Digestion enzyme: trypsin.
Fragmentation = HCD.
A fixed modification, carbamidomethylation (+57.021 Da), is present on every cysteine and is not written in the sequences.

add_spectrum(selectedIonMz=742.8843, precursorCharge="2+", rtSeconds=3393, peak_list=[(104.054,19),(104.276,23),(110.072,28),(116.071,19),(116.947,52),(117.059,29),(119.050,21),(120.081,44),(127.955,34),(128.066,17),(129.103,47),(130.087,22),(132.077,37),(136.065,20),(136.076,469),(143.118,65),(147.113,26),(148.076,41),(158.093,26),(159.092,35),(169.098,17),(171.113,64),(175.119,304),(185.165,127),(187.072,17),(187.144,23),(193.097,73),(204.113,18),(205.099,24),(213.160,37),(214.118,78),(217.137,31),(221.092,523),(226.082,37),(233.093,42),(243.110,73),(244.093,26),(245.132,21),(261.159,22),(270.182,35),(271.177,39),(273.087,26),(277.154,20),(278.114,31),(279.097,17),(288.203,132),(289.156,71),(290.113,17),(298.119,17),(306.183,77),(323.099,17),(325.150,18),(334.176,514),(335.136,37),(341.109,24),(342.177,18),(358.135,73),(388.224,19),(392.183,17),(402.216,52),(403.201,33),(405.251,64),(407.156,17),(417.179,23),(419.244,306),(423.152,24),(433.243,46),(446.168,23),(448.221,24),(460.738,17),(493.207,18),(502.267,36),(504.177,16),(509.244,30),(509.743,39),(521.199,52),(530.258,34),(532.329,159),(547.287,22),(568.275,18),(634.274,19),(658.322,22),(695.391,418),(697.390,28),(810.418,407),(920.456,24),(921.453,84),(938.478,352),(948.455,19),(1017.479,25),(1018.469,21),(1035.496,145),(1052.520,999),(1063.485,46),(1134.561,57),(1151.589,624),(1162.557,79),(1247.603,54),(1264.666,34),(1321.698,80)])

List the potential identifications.
- YGIVNQDYIMLR | 99%

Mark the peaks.
m/z 104.054: Imm-M
m/z 136.076: Imm-Y
m/z 143.118: int. GI-CO
m/z 158.093: y1-NH3+
m/z 171.113: int. GI
m/z 175.119: y1+
m/z 185.165: int. IV-CO
m/z 193.097: a2+
m/z 213.160: int. IV
m/z 214.118: int. VN
m/z 217.137: int. IM-CO
m/z 221.092: b2+
m/z 243.110: int. NQ
m/z 244.093: int. QD
m/z 245.132: int. IM
m/z 270.182: int. GIV
m/z 271.177: y2-NH3+
m/z 277.154: int. YI
m/z 279.097: int. DY
m/z 288.203: y2+
m/z 306.183: a3+
m/z 334.176: b3+
m/z 342.177: int. VNQ
m/z 358.135: int. NQD
m/z 392.183: int. DYI
m/z 402.216: y3-NH3+
m/z 405.251: a4+
m/z 407.156: int. QDY
m/z 419.244: y3+
m/z 433.243: b4+
m/z 460.738: y7-H2O++
m/z 521.199: int. NQDY
m/z 530.258: b5-NH3+
m/z 532.329: y4+
m/z 547.287: b5+
m/z 658.322: b6-NH3+
m/z 695.391: y5+
m/z 810.418: y6+
m/z 921.453: y7-NH3+
m/z 938.478: y7+
m/z 1035.496: y8-NH3+
m/z 1052.520: y8+
m/z 1134.561: y9-NH3+
m/z 1151.589: y9+
m/z 1264.666: y10+
m/z 1321.698: y11+

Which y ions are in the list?
y1, y2, y3, y4, y5, y6, y7, y8, y9, y10 and y11.

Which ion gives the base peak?
The peak at m/z 1052.520 belongs to y8+, i.e. the last 8 residues (NQDYIMLR), charge 1+.

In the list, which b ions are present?
b2, b3, b4 and b5.